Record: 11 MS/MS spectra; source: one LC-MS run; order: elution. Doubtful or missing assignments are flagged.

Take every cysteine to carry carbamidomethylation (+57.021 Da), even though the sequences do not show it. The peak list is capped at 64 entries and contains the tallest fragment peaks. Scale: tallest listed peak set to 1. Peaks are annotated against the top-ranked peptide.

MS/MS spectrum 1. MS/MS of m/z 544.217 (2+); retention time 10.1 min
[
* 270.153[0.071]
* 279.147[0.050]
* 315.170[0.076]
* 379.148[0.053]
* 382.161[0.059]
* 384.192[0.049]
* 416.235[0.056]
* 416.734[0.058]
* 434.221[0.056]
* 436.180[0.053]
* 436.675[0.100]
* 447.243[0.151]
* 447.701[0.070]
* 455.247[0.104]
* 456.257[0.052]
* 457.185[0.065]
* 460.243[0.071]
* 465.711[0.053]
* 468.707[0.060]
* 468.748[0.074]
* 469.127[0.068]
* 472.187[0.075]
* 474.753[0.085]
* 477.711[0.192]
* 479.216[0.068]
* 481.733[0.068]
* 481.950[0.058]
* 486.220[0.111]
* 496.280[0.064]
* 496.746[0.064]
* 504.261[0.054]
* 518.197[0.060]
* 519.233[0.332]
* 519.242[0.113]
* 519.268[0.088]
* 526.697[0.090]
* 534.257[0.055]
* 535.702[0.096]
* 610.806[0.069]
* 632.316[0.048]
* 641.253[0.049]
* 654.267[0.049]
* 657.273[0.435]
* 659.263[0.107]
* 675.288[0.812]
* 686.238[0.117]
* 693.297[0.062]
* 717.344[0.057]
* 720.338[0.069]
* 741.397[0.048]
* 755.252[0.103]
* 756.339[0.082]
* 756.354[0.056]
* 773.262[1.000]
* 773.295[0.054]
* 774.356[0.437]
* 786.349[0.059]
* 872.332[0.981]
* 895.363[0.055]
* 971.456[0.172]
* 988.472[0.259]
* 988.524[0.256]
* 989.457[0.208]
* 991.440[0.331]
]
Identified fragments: 519.23: y4, 686.24: y5 +S(+79.97), 773.26: y6 +S, 872.33: y7 +V, 436.68: y7 2+, 315.17: b3 +SQV, 675.29: y6-H3PO4, 755.25: y6-H2O, 774.36: y7-H3PO4, 384.19: b4-H2O, 535.70: precursor-NH3 2+
Proposed sequence: SQVSS(+79.97)PCSR (95%)
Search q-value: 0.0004

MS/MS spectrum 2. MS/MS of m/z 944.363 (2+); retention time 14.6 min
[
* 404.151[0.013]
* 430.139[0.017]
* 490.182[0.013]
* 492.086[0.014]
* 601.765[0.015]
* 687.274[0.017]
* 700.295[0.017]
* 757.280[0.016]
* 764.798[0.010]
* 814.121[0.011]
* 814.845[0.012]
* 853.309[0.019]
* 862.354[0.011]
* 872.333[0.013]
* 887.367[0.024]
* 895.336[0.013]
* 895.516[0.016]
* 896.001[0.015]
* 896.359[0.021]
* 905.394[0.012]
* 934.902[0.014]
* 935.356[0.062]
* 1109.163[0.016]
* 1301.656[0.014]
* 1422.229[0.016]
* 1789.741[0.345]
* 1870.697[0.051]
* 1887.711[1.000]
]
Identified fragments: 853.31: y7, 757.28: y13 2+, 872.33: y15 2+ +ET, 490.18: b5, 764.80: b15-H3PO4 2+, 935.36: precursor-H2O 2+, 1887.71: precursor
Proposed sequence: GSETDTDSEIHES(+79.97)ASDK (45%); or GSETDTDSEIHESAS(+79.97)DK (45%)
Too few site-determining ions to place the modification firmly.

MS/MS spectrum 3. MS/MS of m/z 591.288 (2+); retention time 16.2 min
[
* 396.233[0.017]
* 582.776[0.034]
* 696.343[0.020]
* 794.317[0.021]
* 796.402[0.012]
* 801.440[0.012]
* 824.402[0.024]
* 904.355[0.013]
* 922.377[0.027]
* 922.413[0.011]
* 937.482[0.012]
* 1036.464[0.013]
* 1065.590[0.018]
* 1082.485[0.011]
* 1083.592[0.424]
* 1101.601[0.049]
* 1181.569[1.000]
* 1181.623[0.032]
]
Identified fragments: 801.44: y7, 794.32: b7, 922.38: b8 +Q, 396.23: b4-H3PO4, 696.34: b7-H3PO4, 824.40: b8-H3PO4, 904.36: b8-H2O, 937.48: b9-H3PO4, 582.78: precursor-NH3 2+, 1181.57: precursor
Proposed sequence: RGS(+79.97)IGENQIK (90%)
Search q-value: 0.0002

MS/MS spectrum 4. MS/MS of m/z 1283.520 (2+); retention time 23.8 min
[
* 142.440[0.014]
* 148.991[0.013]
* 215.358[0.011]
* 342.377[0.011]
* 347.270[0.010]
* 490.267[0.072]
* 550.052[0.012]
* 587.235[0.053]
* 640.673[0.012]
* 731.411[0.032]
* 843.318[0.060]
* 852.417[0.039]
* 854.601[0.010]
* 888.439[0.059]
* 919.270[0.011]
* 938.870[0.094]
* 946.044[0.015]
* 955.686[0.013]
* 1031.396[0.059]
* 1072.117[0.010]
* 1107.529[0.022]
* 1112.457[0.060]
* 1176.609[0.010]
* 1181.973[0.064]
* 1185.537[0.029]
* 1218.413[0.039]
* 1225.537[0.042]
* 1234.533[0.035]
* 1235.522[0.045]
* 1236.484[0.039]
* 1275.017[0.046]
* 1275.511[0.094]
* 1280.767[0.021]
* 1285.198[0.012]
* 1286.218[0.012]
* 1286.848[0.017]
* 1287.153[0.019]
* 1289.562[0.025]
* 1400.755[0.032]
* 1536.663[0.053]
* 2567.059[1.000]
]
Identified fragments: 490.27: y4, 852.42: y7 +FSQ, 587.24: b6, 1031.40: b11, 843.32: b9-NH3, 1234.53: precursor-H3PO4 2+, 1275.02: precursor-NH3 2+, 1275.51: precursor-NH3 2+ iso1
Proposed sequence: AADSQNSGEGNTGAAESS(+79.97)FSQEVSR (30%); or AADSQNSGEGNTGAAES(+79.97)SFSQEVSR (25%); or none of these (45%)
Too few site-determining ions to place the modification firmly.

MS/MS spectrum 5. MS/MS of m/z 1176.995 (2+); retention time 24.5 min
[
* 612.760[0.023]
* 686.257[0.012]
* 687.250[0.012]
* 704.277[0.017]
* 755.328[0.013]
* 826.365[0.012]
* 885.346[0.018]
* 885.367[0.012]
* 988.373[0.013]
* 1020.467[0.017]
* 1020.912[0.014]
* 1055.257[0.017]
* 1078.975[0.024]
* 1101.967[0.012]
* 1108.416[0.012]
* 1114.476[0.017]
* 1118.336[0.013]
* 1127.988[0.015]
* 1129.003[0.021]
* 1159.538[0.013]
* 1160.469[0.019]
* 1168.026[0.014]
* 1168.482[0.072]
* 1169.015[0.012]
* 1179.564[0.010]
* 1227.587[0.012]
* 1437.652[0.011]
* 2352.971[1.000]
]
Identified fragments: 755.33: y6, 826.37: y7 +A, 1114.48: y10 +NSS, 1437.65: y13-NH3, 704.28: b7-H3PO4, 1108.42: b10-H2O, 1127.99: precursor-H3PO4 2+, 1168.48: precursor-NH3 2+, 2352.97: precursor
Proposed sequence: CGTQTSS(+79.97)PQVLNSSASYSENR (40%); or CGTQTS(+79.97)SPQVLNSSASYSENR (10%); or none of these (50%)
Too few site-determining ions to place the modification firmly.

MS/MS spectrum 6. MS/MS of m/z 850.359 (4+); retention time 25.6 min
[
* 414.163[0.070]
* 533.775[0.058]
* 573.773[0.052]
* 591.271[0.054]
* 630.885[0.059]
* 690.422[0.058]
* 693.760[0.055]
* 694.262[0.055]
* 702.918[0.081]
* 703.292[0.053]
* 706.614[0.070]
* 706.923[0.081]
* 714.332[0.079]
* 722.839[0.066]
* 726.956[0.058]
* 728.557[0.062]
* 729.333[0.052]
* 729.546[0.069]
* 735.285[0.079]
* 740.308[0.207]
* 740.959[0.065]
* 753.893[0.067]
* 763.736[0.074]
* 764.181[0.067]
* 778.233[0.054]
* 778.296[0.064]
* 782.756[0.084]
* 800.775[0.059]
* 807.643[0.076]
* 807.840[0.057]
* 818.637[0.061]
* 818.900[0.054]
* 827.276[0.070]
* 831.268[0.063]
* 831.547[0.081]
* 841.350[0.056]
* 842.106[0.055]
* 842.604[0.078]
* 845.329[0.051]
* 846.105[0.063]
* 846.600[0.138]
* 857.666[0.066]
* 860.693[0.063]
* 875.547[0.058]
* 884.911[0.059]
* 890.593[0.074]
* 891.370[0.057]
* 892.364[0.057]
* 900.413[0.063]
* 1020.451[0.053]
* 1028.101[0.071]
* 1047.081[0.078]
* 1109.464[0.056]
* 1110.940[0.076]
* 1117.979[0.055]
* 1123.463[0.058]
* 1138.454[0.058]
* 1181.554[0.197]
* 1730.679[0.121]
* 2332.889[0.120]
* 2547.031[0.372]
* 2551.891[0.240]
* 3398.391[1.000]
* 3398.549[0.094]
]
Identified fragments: 693.76: y11 2+, 1730.68: y14 +QSE, 2332.89: y19, 778.30: y19 3+, 1181.55: b10, 591.27: b10 2+, 1117.98: y19-H3PO4 2+, 846.11: precursor-NH3 4+, 3398.39: precursor, 694.26: y11 2+ iso1
Proposed sequence: ELEQHIQTSDPENFQSEERSDS(+79.97)DVNNDR (30%); or ELEQHIQTSDPENFQSEERS(+79.97)DSDVNNDR (20%); or ELEQHIQTSDPENFQS(+79.97)EERSDSDVNNDR (5%); or none of these (45%)
Too few site-determining ions to place the modification firmly.

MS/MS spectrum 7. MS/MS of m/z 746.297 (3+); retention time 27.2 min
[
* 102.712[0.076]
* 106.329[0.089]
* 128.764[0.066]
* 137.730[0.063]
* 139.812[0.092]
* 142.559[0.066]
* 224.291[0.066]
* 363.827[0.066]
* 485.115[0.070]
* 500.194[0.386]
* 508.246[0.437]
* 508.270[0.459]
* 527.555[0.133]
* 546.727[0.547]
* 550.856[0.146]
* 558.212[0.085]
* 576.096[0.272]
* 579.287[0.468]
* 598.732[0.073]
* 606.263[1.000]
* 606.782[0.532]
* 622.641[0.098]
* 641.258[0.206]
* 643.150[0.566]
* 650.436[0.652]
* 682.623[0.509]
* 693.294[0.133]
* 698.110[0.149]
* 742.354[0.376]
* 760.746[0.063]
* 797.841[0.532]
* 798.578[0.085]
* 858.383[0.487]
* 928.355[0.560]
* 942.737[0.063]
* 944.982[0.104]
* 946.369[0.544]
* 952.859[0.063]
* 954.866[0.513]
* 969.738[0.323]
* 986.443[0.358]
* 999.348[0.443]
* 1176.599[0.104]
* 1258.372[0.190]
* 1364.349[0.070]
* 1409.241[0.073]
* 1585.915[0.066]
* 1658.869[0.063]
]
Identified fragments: 508.25: y4, 579.29: y5 +A, 742.35: y6 +Y, 606.26: y10 2+, 797.84: y14-H3PO4 2+, 928.36: b9-H3PO4
Proposed sequence: AEENTDQAS(+79.97)PQEDYAGFER (85%); or none of these (15%)

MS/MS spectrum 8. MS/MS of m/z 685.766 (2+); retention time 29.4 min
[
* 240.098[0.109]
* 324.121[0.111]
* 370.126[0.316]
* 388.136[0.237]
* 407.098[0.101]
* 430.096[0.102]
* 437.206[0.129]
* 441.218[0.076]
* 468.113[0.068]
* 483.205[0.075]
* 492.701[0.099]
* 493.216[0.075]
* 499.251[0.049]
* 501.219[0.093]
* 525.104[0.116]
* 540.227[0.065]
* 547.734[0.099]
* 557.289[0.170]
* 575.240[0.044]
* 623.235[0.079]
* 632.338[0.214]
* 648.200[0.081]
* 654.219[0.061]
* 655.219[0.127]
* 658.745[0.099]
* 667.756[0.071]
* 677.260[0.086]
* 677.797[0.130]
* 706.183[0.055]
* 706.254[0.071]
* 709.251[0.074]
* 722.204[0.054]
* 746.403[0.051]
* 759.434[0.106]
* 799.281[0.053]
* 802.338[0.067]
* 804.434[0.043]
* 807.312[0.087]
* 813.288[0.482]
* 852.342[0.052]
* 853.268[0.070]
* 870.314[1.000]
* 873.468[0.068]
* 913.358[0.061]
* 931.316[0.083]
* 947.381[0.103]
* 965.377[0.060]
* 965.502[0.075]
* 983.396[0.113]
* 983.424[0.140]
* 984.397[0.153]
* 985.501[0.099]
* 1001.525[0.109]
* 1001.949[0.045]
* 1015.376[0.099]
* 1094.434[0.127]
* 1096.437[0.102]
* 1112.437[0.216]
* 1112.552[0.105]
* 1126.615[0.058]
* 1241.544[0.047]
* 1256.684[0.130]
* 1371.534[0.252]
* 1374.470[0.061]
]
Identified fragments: 441.22: y3 +YMK, 813.29: y5 +EY(+79.97), 870.31: y6 +G, 983.40: y7 +L, 1112.44: y8 +E, 388.14: b3 +EEE, 501.22: b4 +L, 965.38: y7-H2O, 1094.43: y8-H2O, 370.13: b3-H2O, 483.21: b4-H2O, 540.23: b5-H2O, 677.26: precursor-NH3 2+
Proposed sequence: EEELGEY(+79.97)YMK (95%)
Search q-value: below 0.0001

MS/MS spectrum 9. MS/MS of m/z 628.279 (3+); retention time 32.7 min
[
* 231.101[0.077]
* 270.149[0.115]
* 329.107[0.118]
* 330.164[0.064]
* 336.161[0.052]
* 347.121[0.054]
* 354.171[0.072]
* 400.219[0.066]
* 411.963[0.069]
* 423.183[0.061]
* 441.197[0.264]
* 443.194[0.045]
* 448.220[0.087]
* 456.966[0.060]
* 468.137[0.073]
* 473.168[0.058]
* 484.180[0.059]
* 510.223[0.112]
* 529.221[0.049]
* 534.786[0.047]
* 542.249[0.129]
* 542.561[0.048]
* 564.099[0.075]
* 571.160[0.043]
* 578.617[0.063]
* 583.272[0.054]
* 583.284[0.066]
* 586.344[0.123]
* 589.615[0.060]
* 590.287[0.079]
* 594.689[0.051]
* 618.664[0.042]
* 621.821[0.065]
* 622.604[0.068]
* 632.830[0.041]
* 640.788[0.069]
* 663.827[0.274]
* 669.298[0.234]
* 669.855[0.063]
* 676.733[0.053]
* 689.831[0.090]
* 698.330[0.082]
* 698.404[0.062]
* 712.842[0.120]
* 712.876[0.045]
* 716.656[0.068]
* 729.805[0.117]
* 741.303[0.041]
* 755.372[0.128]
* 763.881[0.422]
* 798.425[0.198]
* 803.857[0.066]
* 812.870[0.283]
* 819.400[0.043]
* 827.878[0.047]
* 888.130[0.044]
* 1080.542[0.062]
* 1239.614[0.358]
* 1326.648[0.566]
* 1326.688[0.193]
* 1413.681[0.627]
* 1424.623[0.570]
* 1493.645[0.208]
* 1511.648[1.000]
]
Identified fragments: 586.34: y4, 798.43: y6 +PD, 583.27: y9 2+ +SLS(+79.97), 640.79: y10 2+ +D, 669.30: y11 2+ +G, 1424.62: y12 +S, 1511.65: y13 +S, 812.87: y14 2+ +L, 542.25: y14 3+, 1239.61: y11-H3PO4, 1326.65: y12-H3PO4, 663.83: y12-H3PO4 2+, 1413.68: y13-H3PO4, 1493.65: y13-H2O, 763.88: y14-H3PO4 2+, 803.86: y14-H2O 2+, 441.20: b4-H2O, 622.60: precursor-NH3 3+, 330.16: internal ELS, 347.12: internal SSGD
Proposed sequence: EELSSGDSLS(+79.97)PDPWKR (85%); or EELSSGDS(+79.97)LSPDPWKR (15%)
Too few site-determining ions to place the modification firmly.

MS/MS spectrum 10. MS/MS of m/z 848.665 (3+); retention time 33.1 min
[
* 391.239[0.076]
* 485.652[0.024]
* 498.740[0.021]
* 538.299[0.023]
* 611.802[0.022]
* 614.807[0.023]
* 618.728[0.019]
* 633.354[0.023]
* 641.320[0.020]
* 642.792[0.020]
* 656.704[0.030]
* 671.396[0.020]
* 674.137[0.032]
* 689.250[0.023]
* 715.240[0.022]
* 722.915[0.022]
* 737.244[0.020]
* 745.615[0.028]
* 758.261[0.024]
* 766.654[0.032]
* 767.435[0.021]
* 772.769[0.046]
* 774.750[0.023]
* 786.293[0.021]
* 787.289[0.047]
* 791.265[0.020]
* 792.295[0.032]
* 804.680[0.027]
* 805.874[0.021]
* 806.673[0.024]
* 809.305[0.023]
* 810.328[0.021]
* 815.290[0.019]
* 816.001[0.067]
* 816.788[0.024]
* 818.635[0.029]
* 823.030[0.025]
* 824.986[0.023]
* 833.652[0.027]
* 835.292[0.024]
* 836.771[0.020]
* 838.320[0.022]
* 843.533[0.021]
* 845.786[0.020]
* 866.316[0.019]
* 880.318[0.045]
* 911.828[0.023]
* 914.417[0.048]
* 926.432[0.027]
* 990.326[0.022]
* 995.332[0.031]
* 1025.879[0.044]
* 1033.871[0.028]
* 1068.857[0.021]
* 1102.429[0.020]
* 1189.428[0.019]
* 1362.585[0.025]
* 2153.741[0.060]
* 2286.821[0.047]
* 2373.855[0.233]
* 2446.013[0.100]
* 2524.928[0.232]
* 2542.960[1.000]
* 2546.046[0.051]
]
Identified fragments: 391.24: y3 +PFK, 538.30: y4 +F, 914.42: y7 +ECS, 2286.82: y19, 2373.86: y20 +S, 824.99: y21 3+ +V, 715.24: b13 2+, 880.32: b16 2+ +NSE, 2153.74: b19 +CSF, 809.31: y14-NH3 2+, 995.33: b18-NH3 2+, 1068.86: b19-NH3 2+, 816.00: precursor-H3PO4 3+
Proposed sequence: AVSGY(+79.97)QSHDDSSDNSECSFPFK (40%); or AVSGYQSHDDS(+79.97)SDNSECSFPFK (15%); or AVSGYQSHDDSS(+79.97)DNSECSFPFK (15%); or AVSGYQSHDDSSDNS(+79.97)ECSFPFK (10%); or none of these (20%)
Too few site-determining ions to place the modification firmly.

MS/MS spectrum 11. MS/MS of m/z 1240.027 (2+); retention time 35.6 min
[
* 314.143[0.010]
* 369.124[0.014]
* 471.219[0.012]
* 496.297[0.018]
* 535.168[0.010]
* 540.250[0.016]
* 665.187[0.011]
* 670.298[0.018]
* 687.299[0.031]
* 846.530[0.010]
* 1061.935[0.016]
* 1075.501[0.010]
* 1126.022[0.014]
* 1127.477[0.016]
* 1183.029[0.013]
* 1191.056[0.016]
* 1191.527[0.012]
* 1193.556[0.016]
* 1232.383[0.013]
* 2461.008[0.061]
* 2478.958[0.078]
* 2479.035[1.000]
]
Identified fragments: 1061.94: y19 2+, 471.22: b4, 687.30: b6 +SE, 540.25: b5-H2O, 2479.04: precursor
Proposed sequence: VEQNSEPCAGSSSES(+79.97)DLQTVFK (15%); or VEQNSEPCAGSSSESDLQT(+79.97)VFK (10%); or VEQNSEPCAGSSS(+79.97)ESDLQTVFK (10%); or VEQNSEPCAGSS(+79.97)SESDLQTVFK (10%); or none of these (55%)
Too few site-determining ions to place the modification firmly.

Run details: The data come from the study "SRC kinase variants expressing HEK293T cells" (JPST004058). Origin (species): Homo sapiens. Lysate digested with EasyPep Mini kit; phosphopeptides enriched with High-Select TiO2 kit; LC-MS/MS. Recorded for this sample: strain: HEK293T; material: cell lysate; extract: TiO2 phosphopeptide enrichment. The enzyme used for digestion was trypsin.